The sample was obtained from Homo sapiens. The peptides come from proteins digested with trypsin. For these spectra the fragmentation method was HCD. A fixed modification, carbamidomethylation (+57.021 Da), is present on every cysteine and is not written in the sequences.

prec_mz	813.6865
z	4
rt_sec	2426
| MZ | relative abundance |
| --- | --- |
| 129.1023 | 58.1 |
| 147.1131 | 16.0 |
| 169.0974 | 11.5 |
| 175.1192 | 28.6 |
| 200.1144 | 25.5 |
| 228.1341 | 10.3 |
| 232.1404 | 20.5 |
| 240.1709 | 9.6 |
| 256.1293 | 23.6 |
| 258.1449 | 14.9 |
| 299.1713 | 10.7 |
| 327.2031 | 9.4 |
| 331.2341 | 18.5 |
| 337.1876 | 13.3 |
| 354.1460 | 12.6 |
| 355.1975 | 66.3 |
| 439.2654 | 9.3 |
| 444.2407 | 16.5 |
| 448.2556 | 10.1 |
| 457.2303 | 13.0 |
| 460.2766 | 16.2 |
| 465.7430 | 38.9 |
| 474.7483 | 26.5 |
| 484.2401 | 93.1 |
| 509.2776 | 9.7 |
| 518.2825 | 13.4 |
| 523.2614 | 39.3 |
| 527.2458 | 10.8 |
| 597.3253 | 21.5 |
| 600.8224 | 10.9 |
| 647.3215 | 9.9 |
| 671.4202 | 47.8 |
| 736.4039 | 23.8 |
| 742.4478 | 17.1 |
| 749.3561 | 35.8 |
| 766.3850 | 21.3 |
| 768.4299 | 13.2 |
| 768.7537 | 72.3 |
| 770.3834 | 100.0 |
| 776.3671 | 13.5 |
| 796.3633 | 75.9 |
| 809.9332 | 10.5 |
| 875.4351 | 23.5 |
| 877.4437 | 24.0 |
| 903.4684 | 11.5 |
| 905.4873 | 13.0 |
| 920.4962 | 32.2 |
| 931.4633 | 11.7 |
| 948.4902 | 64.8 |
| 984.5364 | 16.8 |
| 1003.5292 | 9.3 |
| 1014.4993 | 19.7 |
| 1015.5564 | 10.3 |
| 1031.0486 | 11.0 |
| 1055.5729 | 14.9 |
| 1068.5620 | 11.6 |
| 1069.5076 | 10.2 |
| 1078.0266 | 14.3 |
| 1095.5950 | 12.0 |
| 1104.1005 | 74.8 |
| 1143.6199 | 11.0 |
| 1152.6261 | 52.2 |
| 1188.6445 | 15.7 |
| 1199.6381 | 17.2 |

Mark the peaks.
y1	147.1131
y4	518.2825
y5	647.3215
y6	776.3671
y7	875.4351
y8	1003.5292
y17++	984.5364
y19++	1055.5729
y20++	1104.1005
y20+++	736.4039
y21++	1152.6261
y21+++	768.7537
b1	200.1144
b4	523.2614
b6	749.3561
b8	948.4902
b8++	474.7483
b20++	1068.5620
y1-H2O	129.1023
y2-H2O	258.1449
y20-NH3++	1095.5950
y21-H2O++	1143.6199
b8-NH3	931.4633
b8-H2O++	465.7430
b17-NH3++	903.4684
a8	920.4962
internal-AP	169.0974
internal-PSA	256.1293
internal-APPA	337.1876
internal-PEK	355.1975
internal-EPEK	484.2401

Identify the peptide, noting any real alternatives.
(+43.01)-RPPEPEKAPPAAPTRPSALELKVEELEEK (prob. 0.99)